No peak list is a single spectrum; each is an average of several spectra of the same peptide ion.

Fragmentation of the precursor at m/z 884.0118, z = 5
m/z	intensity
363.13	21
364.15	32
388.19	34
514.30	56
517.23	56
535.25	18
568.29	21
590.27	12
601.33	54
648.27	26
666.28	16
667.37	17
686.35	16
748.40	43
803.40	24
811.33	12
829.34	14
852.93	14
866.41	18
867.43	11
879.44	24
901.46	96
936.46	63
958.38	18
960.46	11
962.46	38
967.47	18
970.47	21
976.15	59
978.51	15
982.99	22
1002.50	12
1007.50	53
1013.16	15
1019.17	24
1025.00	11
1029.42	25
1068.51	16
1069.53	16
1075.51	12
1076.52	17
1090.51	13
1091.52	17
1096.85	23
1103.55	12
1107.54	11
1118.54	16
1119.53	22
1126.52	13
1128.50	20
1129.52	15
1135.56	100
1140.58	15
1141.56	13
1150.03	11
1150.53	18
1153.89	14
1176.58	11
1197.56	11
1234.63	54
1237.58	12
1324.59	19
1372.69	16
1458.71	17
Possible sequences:
  EIYEMYEAVSM[+15.9949]QPSLRSEYEYPVFSHVQAGMFSPELR - 0.99
Elemental formula: C198H291N47O62S3; Monoisotopic mass: 4415.0225 Da
Fragment matches: [(363.13, "SM[+15.9949]Q internal"), (364.15, "YEA internal"), (388.19, "b3-18"), (514.30, "y4"), (517.23, "b4-18"), (535.25, "b4"), (568.29, "y10(2+)"), (601.33, "y5"), (648.27, "b5-18"), (666.28, "b5"), (686.35, "y12(2+)"), (748.40, "y6"), (803.40, "y14(2+)"), (811.33, "b6-18"), (829.34, "b6"), (852.93, "y15(2+)"), (879.44, "y7"), (901.46, "y16(2+)"), (936.46, "y8"), (958.38, "b7"), (976.15, "y25(3+)"), (982.99, "y17(2+)"), (1007.50, "y9"), (1029.42, "b8"), (1096.85, "y28(3+)"), (1118.54, "y10-17"), (1119.53, "y10-17 isotope"), (1128.50, "b9"), (1129.52, "b9 isotope"), (1135.56, "y10"), (1234.63, "y11"), (1458.71, "y13")]

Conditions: Taxon: Escherichia coli. MS/MS fragmentation: HCD.